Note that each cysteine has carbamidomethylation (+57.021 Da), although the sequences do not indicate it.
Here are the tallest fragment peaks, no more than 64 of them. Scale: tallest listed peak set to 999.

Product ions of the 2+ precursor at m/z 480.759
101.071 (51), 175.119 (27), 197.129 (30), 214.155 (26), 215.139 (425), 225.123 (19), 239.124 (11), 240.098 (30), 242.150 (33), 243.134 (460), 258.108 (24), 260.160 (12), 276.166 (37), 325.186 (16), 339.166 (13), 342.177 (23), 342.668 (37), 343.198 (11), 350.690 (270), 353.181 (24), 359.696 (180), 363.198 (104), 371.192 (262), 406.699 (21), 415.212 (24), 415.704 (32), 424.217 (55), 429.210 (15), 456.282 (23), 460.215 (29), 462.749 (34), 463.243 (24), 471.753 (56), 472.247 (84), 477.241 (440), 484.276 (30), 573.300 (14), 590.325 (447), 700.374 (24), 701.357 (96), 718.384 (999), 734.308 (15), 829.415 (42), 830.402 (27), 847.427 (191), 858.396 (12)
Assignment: LEQINSTR
Confidence: 99%
Formula: C39H69N13O15 | Calculated mass: 959.5036 Da | Precursor neutral mass: 959.503 Da
Assignments: 101.07 is immonium Q; 175.12 is y1; 214.16 is int(QI-CO); 215.14 is a2; 225.12 is b2-H2O; 239.12 is y4²⁺; 240.10 is int(EQ-H2O); 242.15 is int(QI); 243.13 is b2; 258.11 is int(EQ); 276.17 is y2; 343.20 is a3; 350.69 is y6-H2O²⁺; 353.18 is b3-H2O; 359.70 is y6²⁺; 363.20 is y3; 371.19 is b3; 415.21 is y7-H2O²⁺; 415.70 is y7-NH3²⁺; 424.22 is y7²⁺; 456.28 is a4; 460.22 is y4-NH3; 471.75 is precursor-H2O²⁺; 472.25 is precursor-NH3²⁺; 477.24 is y4; 484.28 is b4; 573.30 is y5-NH3; 590.33 is y5; 700.37 is y6-H2O; 701.36 is y6-NH3; 718.38 is y6; 829.42 is y7-H2O; 830.40 is y7-NH3; 847.43 is y7

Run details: Which fragmentation method? HCD. The sample consists of synthetic peptides.